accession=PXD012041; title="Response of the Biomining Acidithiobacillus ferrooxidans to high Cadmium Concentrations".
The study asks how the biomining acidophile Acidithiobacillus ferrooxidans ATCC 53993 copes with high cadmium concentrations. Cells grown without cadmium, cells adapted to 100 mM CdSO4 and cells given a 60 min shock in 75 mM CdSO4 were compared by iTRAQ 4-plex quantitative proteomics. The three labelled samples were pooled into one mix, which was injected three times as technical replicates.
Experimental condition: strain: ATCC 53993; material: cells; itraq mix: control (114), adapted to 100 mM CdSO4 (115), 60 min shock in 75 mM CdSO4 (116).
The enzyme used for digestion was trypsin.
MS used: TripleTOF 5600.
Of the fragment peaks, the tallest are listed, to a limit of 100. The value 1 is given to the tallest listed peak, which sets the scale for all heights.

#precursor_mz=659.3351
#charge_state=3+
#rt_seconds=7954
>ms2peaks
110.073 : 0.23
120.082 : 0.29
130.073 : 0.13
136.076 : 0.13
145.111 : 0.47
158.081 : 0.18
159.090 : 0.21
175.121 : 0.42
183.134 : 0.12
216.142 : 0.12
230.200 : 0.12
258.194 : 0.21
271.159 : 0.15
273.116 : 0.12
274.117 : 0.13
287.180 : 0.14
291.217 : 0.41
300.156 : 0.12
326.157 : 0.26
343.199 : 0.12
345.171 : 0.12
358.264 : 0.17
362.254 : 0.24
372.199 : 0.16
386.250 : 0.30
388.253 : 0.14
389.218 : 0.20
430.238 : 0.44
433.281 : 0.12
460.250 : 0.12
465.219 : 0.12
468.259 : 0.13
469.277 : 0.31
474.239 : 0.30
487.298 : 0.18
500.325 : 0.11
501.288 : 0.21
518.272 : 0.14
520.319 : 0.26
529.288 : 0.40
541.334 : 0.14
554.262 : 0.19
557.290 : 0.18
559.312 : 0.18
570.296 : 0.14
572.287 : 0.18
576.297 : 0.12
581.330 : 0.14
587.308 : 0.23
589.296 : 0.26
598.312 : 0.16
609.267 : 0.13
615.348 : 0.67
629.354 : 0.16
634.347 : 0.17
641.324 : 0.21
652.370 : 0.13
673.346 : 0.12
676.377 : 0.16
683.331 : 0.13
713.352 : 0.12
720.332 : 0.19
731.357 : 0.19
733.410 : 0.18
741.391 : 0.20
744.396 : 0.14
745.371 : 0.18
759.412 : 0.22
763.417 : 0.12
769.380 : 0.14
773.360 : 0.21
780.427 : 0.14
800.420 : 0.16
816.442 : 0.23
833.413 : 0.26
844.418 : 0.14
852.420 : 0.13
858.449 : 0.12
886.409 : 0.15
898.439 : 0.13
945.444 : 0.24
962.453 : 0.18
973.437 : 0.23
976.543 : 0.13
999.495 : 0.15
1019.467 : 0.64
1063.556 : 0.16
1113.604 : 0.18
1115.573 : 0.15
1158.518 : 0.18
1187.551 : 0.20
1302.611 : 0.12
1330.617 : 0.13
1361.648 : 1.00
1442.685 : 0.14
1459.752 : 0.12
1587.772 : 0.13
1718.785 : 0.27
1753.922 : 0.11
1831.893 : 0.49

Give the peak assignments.
175.12 [y1 +R]; 389.22 [y3 +VD]; 589.30 [y5 +AE]; 720.33 [y6 +M]; 833.41 [y7 +L]; 962.45 [y8 +E]; 1019.47 [y9 +G]; 1361.65 [y11 +WR]; 1718.79 [y14 +LED]; 258.19 [b1 +[iTRAQ4plex]-I]; 500.33 [b3 +LE]; 615.35 [b4 +D]; 1587.77 [b12]; 273.12 [y2-NH3]; 945.44 [y8-NH3]; 230.20 [a1]; 300.16 [internal GEL]; 159.09 [imm. W]

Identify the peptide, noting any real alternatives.
[iTRAQ4plex]-ILEDWRGELMAEVDR (99%)

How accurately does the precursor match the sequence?
From the calculated m/z, 659.3391, an error of -6.1 ppm follows.